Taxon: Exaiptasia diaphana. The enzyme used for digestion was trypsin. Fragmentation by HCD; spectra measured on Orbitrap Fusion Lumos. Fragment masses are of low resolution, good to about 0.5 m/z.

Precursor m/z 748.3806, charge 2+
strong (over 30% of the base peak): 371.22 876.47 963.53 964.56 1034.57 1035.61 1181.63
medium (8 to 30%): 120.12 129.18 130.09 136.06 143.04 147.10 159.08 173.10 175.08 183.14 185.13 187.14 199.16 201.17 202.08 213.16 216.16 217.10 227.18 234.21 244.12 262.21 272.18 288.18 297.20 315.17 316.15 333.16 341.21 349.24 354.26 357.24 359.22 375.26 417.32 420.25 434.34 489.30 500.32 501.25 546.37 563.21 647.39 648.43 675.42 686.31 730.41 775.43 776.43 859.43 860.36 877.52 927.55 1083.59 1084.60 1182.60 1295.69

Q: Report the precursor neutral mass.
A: 1494.747 Da, obtained as 2 × (m/z − 1.00728).

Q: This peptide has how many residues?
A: 13 amino acid residues.

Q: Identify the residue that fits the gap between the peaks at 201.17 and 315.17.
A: Gap: 114.00 | Match: asparagine (N) | Residue mass: 114.04

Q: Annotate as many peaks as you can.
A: [(120.12, "imm(F)"), (173.10, "a2"), (175.08, "y1"), (183.14, "b2-H2O"), (201.17, "b2"), (297.20, "b3-H2O"), (315.17, "b3"), (354.26, "y3-NH3"), (371.22, "y3"), (434.34, "a4"), (500.32, "y4"), (647.39, "y5"), (648.43, "y5 13C"), (775.43, "y6"), (859.43, "y7-NH3"), (860.36, "y7-NH3 13C"), (876.47, "y7"), (877.52, "y7 13C"), (963.53, "y8"), (964.56, "y8 13C"), (1034.57, "y9"), (1035.61, "y9 13C"), (1181.63, "y10"), (1182.60, "y10 13C"), (1295.69, "y11")]

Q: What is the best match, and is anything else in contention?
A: LSNFASTQFEPVR (almost certain, 99%)

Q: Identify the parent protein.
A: Aminopeptidase (A0A913XCV6), residues 216 to 228; number of other genes with the same peptide: 1.

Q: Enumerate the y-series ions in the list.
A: y1, y3, y4, y5, y6, y7, y8, y9, y10 and y11.

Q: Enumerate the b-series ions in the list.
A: b2 and b3.

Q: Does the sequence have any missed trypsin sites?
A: No missed sites.